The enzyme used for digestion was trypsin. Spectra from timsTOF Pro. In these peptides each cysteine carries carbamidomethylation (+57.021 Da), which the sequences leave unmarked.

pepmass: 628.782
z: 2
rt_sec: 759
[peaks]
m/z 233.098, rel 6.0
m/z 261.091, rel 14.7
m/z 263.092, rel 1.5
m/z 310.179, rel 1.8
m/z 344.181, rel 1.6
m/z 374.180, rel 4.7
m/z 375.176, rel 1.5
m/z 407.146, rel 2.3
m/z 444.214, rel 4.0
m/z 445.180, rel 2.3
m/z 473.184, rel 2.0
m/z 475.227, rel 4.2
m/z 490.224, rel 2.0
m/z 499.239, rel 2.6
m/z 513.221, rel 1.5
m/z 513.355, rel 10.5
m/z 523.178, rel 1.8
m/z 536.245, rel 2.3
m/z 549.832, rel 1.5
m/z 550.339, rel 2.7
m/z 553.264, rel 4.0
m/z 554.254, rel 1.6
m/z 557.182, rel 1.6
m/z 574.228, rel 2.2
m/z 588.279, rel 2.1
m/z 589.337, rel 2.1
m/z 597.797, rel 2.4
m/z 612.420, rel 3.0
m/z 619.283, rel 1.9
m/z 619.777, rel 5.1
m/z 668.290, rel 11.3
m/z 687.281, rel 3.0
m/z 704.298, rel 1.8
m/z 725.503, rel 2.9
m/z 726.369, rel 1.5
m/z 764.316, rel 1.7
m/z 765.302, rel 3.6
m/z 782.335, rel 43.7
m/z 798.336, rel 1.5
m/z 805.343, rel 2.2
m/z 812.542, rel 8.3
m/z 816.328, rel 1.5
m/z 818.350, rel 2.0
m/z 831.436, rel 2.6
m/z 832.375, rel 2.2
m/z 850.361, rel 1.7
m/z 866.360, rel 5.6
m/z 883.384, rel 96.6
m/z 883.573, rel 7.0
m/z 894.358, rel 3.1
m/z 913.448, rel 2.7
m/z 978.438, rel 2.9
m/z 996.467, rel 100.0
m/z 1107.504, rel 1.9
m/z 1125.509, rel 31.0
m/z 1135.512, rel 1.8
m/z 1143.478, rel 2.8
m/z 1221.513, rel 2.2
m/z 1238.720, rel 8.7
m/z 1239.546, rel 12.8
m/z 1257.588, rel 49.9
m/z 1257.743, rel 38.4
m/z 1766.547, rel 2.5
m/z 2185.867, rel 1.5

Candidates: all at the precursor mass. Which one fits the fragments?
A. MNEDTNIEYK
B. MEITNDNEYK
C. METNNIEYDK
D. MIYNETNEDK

B, MEITNDNEYK. b and y ion matches: 3 for A, 12 for B, 4 for C and 2 for D.

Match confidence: firm
Labelled peaks: a2 at 233.098; b2 at 261.091; y2 at 310.179; EIT internal at 344.181; b3 at 374.180; ITND internal at 444.214; b4 at 475.227; y8-NH3^2 at 490.224; y4-NH3 at 536.245; y4 at 553.264; y9-H2O^2 at 554.254; prec-H2O^2 at 619.777; y5 at 668.290; b6 at 704.298; y6-H2O at 764.316; y6-NH3 at 765.302; y6 at 782.335; b7 at 818.350; y7-NH3 at 866.360; y7 at 883.384; y8 at 996.467; y9-H2O at 1107.504; y9 at 1125.509